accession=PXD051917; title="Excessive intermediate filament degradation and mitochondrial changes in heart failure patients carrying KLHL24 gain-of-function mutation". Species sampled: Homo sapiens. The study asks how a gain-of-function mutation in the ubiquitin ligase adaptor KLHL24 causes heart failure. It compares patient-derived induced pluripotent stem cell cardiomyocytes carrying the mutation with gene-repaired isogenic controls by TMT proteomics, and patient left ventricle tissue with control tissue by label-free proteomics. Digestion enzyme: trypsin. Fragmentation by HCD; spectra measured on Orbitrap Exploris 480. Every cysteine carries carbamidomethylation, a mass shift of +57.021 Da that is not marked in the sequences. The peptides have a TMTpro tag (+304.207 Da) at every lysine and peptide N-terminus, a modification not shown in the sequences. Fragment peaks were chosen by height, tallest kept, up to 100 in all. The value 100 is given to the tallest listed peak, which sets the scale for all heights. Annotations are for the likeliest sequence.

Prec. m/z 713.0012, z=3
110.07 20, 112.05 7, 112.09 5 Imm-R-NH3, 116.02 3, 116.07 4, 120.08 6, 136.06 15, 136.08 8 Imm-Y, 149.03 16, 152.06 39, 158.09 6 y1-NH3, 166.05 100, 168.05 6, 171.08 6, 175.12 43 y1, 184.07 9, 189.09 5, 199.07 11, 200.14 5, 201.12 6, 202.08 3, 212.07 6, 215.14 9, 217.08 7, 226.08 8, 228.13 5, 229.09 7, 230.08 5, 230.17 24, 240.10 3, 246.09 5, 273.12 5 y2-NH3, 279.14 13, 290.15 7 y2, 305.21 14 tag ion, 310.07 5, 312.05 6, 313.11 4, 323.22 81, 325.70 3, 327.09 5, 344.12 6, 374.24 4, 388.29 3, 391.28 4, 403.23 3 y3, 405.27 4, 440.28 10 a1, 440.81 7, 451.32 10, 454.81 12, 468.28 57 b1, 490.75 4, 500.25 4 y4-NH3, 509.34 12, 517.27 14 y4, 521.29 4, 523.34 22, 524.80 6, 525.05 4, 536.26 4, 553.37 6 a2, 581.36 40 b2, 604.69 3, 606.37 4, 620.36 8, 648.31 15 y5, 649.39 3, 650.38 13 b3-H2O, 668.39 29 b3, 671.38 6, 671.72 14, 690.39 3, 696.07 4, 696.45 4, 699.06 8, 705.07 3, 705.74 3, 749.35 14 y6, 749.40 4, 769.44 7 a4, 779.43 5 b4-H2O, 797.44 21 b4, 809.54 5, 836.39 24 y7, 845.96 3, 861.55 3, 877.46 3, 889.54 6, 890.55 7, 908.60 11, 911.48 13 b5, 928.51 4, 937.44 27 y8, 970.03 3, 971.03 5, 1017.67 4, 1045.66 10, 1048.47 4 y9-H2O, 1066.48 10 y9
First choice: YISENCETSTMNIDR (confident, 99%)
Modifications: only the fixed ones
Theoretical neutral mass: 2135.9788 Da
Precursor mass error: +1.4 ppm
Backbone bonds with an ion: 14 of 14
Taxon: Homo sapiens